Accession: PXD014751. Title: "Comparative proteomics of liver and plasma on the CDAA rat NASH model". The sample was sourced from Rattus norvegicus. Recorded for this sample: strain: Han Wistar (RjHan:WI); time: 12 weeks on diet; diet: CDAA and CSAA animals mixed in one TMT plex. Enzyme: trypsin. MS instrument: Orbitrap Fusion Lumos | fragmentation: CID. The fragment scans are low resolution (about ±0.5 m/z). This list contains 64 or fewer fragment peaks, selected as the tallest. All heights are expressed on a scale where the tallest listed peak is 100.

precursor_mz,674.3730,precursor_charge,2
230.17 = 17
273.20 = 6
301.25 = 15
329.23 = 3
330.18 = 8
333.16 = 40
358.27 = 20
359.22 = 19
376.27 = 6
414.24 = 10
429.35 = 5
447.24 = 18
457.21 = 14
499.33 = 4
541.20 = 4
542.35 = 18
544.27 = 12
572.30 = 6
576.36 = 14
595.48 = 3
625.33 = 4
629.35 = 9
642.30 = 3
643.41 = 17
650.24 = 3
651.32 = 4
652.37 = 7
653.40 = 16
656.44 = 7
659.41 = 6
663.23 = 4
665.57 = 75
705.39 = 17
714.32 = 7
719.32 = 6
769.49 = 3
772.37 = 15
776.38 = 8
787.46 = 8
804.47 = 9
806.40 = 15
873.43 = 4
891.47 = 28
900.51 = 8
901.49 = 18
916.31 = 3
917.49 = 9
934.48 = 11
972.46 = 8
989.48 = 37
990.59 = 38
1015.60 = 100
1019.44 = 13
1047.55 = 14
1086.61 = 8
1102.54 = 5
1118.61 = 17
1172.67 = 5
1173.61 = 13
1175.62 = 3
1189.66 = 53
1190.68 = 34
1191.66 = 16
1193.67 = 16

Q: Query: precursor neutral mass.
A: 1346.731 Da, the result of (m/z minus 1.00728) times 2.

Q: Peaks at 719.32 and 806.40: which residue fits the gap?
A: The gap comes to 87.08. The residue that fits is serine (S), residue mass 87.03.

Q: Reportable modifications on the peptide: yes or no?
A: The answer is yes: a TMT 6/10/11-plex tag on the N-terminus.

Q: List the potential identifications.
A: (tmt)-ALQSGTLDASR, 0.99

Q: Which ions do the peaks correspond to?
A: 1015.60 b8; 665.57 p-H2O^2; 333.16 y3; 542.35 b3; 806.40 y8; 301.25 b1; 1047.55 y10; 1173.61 b10; 544.27 y5-NH3; 934.48 y9; 414.24 b2; 917.49 y9-NH3; 629.35 b4; 1086.61 b9; 900.51 b7; 787.46 b6; 273.20 a1; 719.32 y7; 769.49 b6-H2O

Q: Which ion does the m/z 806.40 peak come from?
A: The signal at m/z 806.40 corresponds to y8, namely the last 8 residues (SGTLDASR), charge 1+.

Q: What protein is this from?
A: Metalloreductase STEAP4 (Steap4, Q4V8K1), residues 141 to 151.